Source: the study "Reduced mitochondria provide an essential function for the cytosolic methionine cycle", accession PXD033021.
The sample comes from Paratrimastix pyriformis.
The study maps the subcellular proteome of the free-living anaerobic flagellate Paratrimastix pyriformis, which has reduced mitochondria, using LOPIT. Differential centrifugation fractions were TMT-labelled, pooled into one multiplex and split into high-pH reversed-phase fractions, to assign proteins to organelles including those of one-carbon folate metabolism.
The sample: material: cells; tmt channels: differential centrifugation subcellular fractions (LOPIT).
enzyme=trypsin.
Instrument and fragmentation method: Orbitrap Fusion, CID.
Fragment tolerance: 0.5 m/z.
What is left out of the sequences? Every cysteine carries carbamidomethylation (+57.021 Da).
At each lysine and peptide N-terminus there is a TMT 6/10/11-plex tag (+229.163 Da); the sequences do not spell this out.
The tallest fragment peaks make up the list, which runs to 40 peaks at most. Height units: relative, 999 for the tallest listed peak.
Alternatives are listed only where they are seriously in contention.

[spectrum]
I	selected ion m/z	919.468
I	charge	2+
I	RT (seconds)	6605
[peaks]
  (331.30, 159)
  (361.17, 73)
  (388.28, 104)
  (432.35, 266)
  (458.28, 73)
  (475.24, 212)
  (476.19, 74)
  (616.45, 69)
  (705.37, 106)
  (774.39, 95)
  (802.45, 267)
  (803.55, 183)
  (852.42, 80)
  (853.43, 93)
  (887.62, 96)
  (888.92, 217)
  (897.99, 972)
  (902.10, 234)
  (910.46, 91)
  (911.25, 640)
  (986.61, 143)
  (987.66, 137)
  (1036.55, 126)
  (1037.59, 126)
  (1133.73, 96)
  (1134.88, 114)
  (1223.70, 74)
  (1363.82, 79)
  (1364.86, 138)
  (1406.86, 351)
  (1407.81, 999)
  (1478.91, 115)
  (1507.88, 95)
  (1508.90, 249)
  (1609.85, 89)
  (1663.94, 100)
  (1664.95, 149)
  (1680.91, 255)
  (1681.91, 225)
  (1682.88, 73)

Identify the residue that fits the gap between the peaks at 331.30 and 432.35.
The gap amounts to 101.05; the matching residue is threonine (T) at residue mass 101.05.

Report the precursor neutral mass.
M = (m/z − 1.00728) × 2 = 1836.921 Da.

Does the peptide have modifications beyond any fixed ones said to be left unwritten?
None.

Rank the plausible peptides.
TTPSWIAFTENGER (0.99)

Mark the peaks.
1406.86 (y(12)) | 802.45 (b(5)) | 432.35 (b(2)) | 475.24 (y(4)) | 331.30 (b(1)) | 986.61 (b(7)) | 1036.55 (y(9)) | 705.37 (y(6)) | 1663.94 (b(13)) | 887.62 (a(6)) | 1133.73 (b(8)) | 1507.88 (y(13)) | 774.39 (a(5)) | 910.46 (parent-18^2+) | 852.42 (y(7)) | 1363.82 (b(10)) | 476.19 (y(4) isotope) | 458.28 (y(4)-17) | 361.17 (y(3)) | 616.45 (b(4))

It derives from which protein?
Luminal-binding protein 4 (PAPYR_3039, A0ABQ8UTB7), residues 167 to 180.

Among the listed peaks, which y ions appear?
y3, y4, y6, y7, y9, y12 and y13.

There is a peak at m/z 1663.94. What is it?
Ion: b(13). m/z: 1663.94. Corresponds to the first 13 residues (TTPSWIAFTENGE), charge 1+.